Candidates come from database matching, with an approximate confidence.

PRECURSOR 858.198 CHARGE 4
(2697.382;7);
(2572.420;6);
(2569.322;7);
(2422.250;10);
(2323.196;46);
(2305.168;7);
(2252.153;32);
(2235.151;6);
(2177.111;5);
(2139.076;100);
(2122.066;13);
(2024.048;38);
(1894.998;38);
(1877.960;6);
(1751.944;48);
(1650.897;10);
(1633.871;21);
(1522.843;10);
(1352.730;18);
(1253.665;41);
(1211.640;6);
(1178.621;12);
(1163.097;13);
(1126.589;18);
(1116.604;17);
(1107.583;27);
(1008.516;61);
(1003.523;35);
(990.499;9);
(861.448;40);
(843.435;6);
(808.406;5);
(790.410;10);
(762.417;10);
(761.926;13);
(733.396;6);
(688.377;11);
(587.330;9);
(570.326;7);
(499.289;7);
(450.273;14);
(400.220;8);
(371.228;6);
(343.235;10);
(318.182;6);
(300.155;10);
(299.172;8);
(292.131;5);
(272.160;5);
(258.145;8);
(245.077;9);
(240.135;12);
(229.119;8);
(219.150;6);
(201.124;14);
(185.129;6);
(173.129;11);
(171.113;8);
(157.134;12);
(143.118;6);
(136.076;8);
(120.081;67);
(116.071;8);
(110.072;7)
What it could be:
1. VTGLQAYGAFVALDEE(+14.02)TQGLVHISEVTHGFVK 0.35
2. VTGLQAYGAFVALDE(+14.02)ETQGLVHISEVTHGFVK 0.35
3. VTGLQAYGAFVALD(+14.02)EETQGLVHISEVTHGFVK 0.15
The fragments leave the site open.
Explained peaks, taking the likeliest candidate:
2139.076	y19
120.081	Imm-F
1008.516	b10
1751.944	y16
2323.196	y21
1253.665	y11
861.448	b9
2024.048	y18
1894.998	y17
1003.523	y9
2252.153	y20
1107.583	b11
1633.871	y15-NH3
1126.589	y20++
1352.730	y12
1116.604	y10
201.124	b2
450.273	y4
761.926	y14++
2122.066	y19-NH3
240.135	b3-H2O
1178.621	b12
157.134	AL-CO internal
173.129	a2
688.377	y6
762.417	a8
790.410	b8
1522.843	y14
2422.250	y22
300.155	ALD internal
1650.897	y15
343.235	a4
245.077	DE internal
990.499	b10-H2O
587.330	y5
400.220	TGLQ internal
136.076	Imm-Y
229.119	LD internal
171.113	GL internal
258.145	b3
299.172	GLQ internal
499.289	b5
2305.168	y21-H2O
2697.382	y25
570.326	b6
110.072	Imm-H
2569.322	y23
143.118	GL-CO internal
185.129	AL internal
733.396	b7
1877.960	y17-NH3
318.182	AFV internal
843.435	b9-H2O
1211.640	y22++
371.228	b4
2235.151	y20-NH3
2177.111	b21
292.131	AYG internal
272.160	TGL internal

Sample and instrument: The sample comes from Bacillus subtilis subsp. subtilis str. 168. Protein digestion was performed with trypsin. MS instrument: Q Exactive.